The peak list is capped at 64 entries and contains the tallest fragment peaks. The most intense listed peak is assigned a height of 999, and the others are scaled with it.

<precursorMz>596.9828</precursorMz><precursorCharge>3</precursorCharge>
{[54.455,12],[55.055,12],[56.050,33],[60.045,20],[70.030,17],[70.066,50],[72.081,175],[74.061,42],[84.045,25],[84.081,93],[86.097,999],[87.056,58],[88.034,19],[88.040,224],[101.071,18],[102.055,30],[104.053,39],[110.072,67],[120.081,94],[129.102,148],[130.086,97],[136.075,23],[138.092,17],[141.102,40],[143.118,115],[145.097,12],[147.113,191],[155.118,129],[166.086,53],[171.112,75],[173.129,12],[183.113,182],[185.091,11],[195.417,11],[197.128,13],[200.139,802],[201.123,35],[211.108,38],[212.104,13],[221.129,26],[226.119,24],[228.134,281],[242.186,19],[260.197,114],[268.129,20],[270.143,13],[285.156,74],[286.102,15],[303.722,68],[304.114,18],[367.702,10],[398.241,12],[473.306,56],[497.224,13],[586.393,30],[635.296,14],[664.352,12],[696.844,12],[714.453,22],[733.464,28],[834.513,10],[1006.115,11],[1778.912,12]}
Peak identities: {"y1 +K": 147.113, "y1 2+": 74.061, "y2 +L": 260.197, "y5 +GGV": 473.306, "y6 +L": 586.393, "y7 +F": 733.464, "b2 +NL": 228.134, "b3 +G": 285.156, "b4 +L": 398.241, "y1-H2O": 129.102, "y1-NH3": 130.086, "y2-H2O": 242.186, "b2-NH3": 211.108, "b3-NH3": 268.129, "a1": 87.056, "a2": 200.139, "int(LG-CO)": 143.118, "int(LG)": 171.112, "int(LS-CO)": 173.129, "int(LS-H2O)": 183.113, "int(LS)": 201.123, "int(SDT-H2O)": 286.102, "int(SDT)": 304.114, "immonium S": 60.045, "immonium V": 72.081, "immonium K-NH3": 84.081, "immonium L/I": 86.097, "immonium D": 88.040, "immonium M": 104.053, "immonium H": 110.072, "immonium F": 120.081}
Peptide call: NLGLSDTAM[Oxidation]HFLGGVLK
Probability: 0.99
Modified residues: oxidation on M9 | Molecular formula: C79H129N21O24S | Intensity explained: 84% | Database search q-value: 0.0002 | Taxon: Fructobacillus tropaeoli | Neutral mass: 1787.927 Da | Stretches of unproven order: N1-L2, S5-H10, G13-V15

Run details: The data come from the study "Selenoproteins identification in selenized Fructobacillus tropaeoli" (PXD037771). Organism of origin: Fructobacillus tropaeoli. Sample conditions: strain: CRL 2034; material: cell-free extract; medium: MRSf; time: 24 h growth; extract: size-exclusion chromatography selenium peak fraction, trypsin digest. The proteins were cleaved with trypsin. Fragment spectra were generated by HCD and measured on Q Exactive HF.